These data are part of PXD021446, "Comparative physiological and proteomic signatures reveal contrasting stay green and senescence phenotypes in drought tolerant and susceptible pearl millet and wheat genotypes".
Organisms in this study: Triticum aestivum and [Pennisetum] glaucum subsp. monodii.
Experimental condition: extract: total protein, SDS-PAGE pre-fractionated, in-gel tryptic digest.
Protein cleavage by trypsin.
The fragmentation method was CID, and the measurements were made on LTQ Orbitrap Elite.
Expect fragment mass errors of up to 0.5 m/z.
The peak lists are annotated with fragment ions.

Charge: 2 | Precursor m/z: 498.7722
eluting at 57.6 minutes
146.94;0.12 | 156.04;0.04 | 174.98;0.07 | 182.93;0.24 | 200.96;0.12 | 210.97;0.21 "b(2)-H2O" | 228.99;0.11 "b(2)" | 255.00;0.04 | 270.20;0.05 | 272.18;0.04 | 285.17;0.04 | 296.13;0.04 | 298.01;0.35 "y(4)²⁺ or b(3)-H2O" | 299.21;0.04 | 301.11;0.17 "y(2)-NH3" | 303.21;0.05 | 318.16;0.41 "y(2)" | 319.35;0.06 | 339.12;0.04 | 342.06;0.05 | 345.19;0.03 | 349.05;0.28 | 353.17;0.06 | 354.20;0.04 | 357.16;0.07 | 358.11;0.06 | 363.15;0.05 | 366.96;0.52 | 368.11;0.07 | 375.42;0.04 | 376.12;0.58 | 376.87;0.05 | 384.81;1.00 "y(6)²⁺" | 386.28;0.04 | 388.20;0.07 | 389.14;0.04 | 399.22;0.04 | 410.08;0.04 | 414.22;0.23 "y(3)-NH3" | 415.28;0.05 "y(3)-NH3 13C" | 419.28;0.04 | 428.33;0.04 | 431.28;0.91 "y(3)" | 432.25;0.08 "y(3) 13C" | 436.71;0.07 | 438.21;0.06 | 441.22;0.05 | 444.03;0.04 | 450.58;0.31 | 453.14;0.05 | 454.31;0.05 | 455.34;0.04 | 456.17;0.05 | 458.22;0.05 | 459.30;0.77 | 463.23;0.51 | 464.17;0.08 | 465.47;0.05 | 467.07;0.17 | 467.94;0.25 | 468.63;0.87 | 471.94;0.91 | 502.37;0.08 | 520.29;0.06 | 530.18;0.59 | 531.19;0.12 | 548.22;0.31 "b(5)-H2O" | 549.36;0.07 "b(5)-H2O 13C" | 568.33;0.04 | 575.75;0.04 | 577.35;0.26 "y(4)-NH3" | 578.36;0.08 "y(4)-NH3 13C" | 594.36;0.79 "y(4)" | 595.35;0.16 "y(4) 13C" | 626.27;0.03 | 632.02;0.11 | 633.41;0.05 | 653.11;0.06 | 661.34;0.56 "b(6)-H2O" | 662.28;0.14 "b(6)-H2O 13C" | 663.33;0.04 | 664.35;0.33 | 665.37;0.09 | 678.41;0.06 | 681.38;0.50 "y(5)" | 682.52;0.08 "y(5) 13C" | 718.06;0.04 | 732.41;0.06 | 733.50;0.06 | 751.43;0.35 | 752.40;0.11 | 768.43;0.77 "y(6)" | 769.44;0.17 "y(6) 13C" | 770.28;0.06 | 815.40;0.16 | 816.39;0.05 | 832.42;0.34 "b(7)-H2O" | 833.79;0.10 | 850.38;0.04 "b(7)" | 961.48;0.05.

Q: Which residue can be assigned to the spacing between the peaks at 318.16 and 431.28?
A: The observed gap, 113.12, agrees with the residue mass of leucine or isoleucine (L/I), 113.08.

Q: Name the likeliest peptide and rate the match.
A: EVSSYLK[+43.0058]K 90%